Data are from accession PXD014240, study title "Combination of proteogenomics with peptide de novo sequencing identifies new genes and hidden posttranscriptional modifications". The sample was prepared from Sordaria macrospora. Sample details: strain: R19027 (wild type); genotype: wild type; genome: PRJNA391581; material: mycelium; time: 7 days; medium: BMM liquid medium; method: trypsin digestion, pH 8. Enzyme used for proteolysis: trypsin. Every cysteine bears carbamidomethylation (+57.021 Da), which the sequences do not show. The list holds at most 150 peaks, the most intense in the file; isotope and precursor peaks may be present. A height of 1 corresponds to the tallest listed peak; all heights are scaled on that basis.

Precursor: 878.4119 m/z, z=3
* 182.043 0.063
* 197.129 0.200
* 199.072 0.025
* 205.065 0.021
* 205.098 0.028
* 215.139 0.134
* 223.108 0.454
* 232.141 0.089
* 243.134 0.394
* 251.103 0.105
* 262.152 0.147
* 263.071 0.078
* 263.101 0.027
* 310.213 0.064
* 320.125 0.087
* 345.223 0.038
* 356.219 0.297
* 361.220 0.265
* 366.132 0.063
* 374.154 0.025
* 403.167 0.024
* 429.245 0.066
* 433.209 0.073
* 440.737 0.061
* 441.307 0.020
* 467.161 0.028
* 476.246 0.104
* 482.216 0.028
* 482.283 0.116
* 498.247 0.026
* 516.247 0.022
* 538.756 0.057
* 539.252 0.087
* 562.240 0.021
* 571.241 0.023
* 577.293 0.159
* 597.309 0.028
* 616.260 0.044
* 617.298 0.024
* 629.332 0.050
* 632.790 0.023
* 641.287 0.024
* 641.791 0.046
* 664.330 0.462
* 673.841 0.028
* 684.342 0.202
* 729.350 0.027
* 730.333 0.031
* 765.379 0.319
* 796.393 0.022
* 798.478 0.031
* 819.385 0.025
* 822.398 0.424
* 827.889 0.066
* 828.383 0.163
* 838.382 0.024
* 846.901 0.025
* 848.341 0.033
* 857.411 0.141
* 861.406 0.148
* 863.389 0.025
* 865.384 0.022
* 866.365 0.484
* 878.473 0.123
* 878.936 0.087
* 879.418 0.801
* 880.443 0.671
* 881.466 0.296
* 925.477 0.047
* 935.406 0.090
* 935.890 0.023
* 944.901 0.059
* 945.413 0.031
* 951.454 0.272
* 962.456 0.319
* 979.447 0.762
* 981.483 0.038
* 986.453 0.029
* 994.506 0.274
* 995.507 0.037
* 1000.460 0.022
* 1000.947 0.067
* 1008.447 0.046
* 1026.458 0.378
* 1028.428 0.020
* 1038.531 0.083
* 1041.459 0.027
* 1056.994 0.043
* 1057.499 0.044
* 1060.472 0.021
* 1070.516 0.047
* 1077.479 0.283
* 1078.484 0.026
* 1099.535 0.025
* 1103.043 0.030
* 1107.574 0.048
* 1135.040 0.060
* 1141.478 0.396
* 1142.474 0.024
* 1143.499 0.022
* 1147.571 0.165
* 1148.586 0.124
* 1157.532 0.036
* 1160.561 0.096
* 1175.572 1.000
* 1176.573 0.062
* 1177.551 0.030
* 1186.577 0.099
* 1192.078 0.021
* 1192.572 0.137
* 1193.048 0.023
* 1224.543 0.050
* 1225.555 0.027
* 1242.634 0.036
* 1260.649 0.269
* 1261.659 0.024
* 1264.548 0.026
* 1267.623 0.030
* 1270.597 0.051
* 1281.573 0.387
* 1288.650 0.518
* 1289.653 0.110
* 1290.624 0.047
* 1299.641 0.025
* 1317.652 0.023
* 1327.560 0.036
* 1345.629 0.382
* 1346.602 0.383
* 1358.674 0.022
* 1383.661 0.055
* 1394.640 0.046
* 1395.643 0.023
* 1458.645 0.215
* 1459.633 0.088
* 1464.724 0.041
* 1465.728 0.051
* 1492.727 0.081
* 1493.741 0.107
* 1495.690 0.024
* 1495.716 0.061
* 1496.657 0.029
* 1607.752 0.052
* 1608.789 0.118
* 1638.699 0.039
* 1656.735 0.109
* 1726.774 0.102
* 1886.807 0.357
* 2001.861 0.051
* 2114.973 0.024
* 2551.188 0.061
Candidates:
  SYDENTRIPVIGFDM(ox)GGTSTDVSR | 0.99
Molecular formula: C110H173N31O42S
Monoisotopic mass: 2632.2075 Da
Error: +2.4 ppm
Bonds covered: 16 of 23
Protein: 5-oxoprolinase (SMACR_03136, A0A8S8ZXX1)
Taxon: Sordaria macrospora
Measured neutral mass: 2632.214 Da
Cleavage: one end was not made by the enzyme
Order not fixed by the main ion series: S1-Y2, E4-R7, G12-F13, M15-G16, S23-R24
Identified fragments: b10 (1175.572), b8 (979.447), b11 (1288.650), b7 (866.365), y6 (664.330), a2 (223.108), y8 (822.398), y11 (1141.478), y13-CH4SO (1281.573), y10 (1026.458), y10-CH4SO (962.456), y7 (765.379), y11-CH4SO (1077.479), a8 (951.454), y3 (361.220), y14 (1458.645), int PV (197.129), a10 (1147.571), y5 (577.293), y9-H2O (861.406), y2 (262.152), b11 isotope (1289.653), b13 isotope (1493.741), b2 (251.103), y4 (476.246), int GFD (320.125), b13 (1492.727), int DM(ox) (263.071), int IGFD (433.209), y16 2+ (827.889), int IPV (310.213), b3 (366.132), b10 isotope (1176.573), b9 2+ (538.756), b14 (1607.752), y12-CH4SO (1224.543), int PVIGFD (629.332), y10-H2O (1008.447), y13-H2O (1327.560), b7-H2O (848.341), b22-H2O 2+ (1177.551), int GFDM(ox) (467.161), int GF (205.098), y12-CH4SO isotope (1225.555), int FD (263.101), y11-CH4SO isotope (1078.484), y16-NH3 2+ (819.385), y11 isotope (1142.474), y11 2+ (571.241), y11-H2O 2+ (562.240), int M(ox)G (205.065), y22 2+ (1192.078)